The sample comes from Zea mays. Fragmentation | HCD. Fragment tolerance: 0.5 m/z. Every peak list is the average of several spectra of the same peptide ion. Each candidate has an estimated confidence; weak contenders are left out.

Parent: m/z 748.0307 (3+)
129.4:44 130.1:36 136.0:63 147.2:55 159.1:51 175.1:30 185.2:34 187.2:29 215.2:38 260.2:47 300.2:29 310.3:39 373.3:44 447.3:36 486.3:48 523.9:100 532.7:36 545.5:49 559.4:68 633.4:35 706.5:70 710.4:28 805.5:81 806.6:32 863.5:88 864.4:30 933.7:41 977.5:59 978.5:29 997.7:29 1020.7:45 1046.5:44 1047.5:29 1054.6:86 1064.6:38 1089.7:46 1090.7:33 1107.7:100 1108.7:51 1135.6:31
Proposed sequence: AREEFDDNSASSQVFWLLK (secure, 99%)
Mods: none
Monoisotopic mass: 2241.0702 Da
Backbone bonds with an ion: 13 of 18
Order not fixed by the main ion series: A1-E4, F5-D7
Assigned peaks:
129.4 44 unknown
130.1 36 unknown
136.0 63 unknown
147.2 55 y1
159.1 51 imm. W
175.1 30 unknown
185.2 34 unknown
187.2 29 y3++
215.2 38 unknown
260.2 47 y2
300.2 29 unknown
310.3 39 unknown
373.3 44 y3
447.3 36 unknown
486.3 48 b4
523.9 100 unknown
532.7 36 b9++
545.5 49 unknown
559.4 68 y4
633.4 35 y11++ or b5
706.5 70 y5
710.4 28 b13-H2O++
805.5 81 y6
806.6 32 y6 iso1
863.5 88 b7
864.4 30 b7 iso1
933.7 41 y7
977.5 59 b8
978.5 29 b8 iso1
997.7 29 unknown
1020.7 45 y8
1046.5 44 unknown
1047.5 29 unknown
1054.6 86 unknown
1064.6 38 b9
1089.7 46 unknown
1090.7 33 unknown
1107.7 100 y9
1108.7 51 y9 iso1
1135.6 31 b10